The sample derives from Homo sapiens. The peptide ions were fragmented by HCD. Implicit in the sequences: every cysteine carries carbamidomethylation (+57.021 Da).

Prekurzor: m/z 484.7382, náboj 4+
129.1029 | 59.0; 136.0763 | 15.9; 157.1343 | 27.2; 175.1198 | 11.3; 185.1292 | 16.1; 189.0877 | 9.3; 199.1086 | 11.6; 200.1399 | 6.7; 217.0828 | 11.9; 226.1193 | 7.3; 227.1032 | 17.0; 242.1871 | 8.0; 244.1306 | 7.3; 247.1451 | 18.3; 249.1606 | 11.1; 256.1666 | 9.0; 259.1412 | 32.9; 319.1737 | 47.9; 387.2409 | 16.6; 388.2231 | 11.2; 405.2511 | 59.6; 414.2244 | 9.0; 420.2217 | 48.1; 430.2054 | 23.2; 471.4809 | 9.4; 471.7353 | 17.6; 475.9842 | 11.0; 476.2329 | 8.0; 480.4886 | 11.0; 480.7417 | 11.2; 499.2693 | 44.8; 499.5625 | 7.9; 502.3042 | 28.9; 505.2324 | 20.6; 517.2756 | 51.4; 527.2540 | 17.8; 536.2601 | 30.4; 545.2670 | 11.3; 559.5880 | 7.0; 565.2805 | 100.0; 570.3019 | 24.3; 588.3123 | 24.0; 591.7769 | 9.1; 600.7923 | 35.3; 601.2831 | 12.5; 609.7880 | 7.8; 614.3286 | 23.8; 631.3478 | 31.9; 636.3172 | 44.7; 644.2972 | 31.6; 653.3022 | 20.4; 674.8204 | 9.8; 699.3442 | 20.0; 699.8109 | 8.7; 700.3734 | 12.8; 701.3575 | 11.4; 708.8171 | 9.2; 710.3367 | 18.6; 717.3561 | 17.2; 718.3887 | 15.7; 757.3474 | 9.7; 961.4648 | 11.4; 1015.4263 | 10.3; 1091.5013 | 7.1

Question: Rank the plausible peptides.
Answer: KLYPESEEDKEAPTGSR (0.99)

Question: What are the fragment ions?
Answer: 136.0763 is imm. Y | 175.1198 is y1 | 189.0877 is internal-ES-CO | 199.1086 is internal-PT | 217.0828 is internal-ES | 227.1032 is internal-PE | 242.1871 is b2 | 244.1306 is internal-DK | 259.1412 is y5++ | 319.1737 is y3 | 387.2409 is b3-H2O | 388.2231 is b3-NH3 | 405.2511 is b3 | 414.2244 is y8-H2O++ | 420.2217 is y4 | 471.7353 is y9-H2O++ | 480.4886 is prec-NH3++++ | 480.7417 is y9++ | 499.2693 is y5-H2O | 502.3042 is b4 | 517.2756 is y5 | 536.2601 is y10-H2O++ | 545.2670 is y10++ | 570.3019 is y6-H2O | 588.3123 is y6 | 609.7880 is y11++ | 631.3478 is b5 | 644.2972 is y12-H2O++ | 653.3022 is y12++ | 674.8204 is b11++ | 699.3442 is y7-H2O | 700.3734 is b6-H2O | 701.3575 is b6-NH3 | 708.8171 is y13-H2O++ | 710.3367 is b12++ | 717.3561 is y7 | 757.3474 is y14-H2O++ | 1091.5013 is b9

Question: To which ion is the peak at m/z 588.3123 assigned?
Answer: The signal at m/z 588.3123 is annotated y6: the last 6 residues (APTGSR), charge 1+.

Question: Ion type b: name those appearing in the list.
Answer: b2, b3, b4, b5, b9, b11 and b12.